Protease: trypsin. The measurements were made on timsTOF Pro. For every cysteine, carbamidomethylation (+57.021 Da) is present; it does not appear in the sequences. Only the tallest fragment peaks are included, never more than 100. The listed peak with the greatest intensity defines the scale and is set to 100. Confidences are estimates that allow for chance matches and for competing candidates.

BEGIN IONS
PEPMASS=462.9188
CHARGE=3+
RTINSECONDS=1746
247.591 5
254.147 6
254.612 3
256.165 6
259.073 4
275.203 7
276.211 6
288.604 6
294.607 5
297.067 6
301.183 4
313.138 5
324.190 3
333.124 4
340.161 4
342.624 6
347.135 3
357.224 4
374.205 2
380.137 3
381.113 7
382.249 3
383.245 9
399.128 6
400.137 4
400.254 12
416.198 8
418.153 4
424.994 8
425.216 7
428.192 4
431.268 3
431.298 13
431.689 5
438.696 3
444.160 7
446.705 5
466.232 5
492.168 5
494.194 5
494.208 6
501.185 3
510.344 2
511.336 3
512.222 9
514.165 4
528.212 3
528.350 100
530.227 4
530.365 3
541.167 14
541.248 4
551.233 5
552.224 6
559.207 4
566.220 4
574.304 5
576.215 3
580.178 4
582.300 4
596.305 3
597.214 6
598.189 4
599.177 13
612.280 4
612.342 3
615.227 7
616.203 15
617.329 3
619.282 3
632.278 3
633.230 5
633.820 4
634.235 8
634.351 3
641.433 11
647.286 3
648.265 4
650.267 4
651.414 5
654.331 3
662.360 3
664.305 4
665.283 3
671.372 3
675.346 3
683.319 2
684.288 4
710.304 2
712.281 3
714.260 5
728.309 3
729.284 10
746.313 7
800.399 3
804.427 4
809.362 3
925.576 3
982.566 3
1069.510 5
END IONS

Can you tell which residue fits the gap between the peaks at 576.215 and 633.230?
The step is 57.015; glycine (G) has residue mass 57.021 and matches it.

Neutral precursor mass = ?
Neutral mass = 3 × (m/z − 1.00728) = 1385.735 Da.

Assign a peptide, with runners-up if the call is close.
EM[Oxidation]ANNGLIPGVKK (almost certain, 99%)

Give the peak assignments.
{"256.165": "y5-NH3^2", "259.073": "b2-H2O", "333.124": "int M[Oxidation]AN", "431.298": "y4", "444.160": "b4-H2O", "528.350": "y5", "576.215": "b5", "616.203": "b6-NH3", "633.230": "b6", "641.433": "y6", "728.309": "b7-H2O", "729.284": "b7-NH3", "746.313": "b7", "925.576": "y9"}

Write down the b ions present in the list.
b5, b6 and b7.

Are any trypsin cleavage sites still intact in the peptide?
Cleavage did not occur after K12; the total is 1.